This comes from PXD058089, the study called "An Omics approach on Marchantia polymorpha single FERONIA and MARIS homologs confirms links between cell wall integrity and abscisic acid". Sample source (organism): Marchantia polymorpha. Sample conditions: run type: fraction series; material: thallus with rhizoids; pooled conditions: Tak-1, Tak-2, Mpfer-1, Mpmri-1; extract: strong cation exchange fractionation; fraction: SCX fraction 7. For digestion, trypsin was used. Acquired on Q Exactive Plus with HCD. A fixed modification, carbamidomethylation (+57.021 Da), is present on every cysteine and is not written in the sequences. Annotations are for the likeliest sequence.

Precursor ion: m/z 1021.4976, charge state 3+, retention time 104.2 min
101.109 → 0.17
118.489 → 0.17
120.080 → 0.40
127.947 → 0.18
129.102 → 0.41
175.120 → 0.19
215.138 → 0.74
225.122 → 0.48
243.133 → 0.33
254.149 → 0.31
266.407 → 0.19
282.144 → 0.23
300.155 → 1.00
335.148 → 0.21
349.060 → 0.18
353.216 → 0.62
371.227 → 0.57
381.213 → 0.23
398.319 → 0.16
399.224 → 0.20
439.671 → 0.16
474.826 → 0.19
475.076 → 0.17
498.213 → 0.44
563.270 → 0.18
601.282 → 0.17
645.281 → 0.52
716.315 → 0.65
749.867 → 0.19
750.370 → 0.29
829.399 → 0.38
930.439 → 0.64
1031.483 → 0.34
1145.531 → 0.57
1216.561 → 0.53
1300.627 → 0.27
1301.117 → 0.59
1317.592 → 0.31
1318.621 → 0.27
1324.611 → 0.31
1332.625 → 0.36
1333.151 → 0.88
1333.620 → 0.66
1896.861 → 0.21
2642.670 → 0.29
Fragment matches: 175.120: y1 | 335.148: y2 | 498.213: y3 | 645.281: y4 | 716.315: y5 | 829.399: y6 | 930.439: y7 | 1031.483: y8 | 1145.531: y9 | 1216.561: y10 | 1332.625: y23++ | 243.133: b2 | 300.155: b3 | 399.224: b4 | 1300.627: y23-CH4SO++ | 225.122: b2-H2O | 282.144: b3-H2O | 381.213: b4-H2O | 215.138: a2 | 371.227: a4 | 254.149: internal GVP | 120.080: imm(F)
Proposed sequence: ELGVPIVM(ox)HDYLTGGFTANTTLAFYCR
Conf.: 99%
Alternatives: none in contention
Modified residues: oxidation on M8
Elemental formula: C138H208N34O41S2
Theoretical neutral mass: 3061.4678 Da
Mass error: +1.0 ppm
Bond coverage: 13 of 26
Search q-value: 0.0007
Protein: Ribulose bisphosphate carboxylase large chain (rbcL, X2KVH6)
Location: 259-285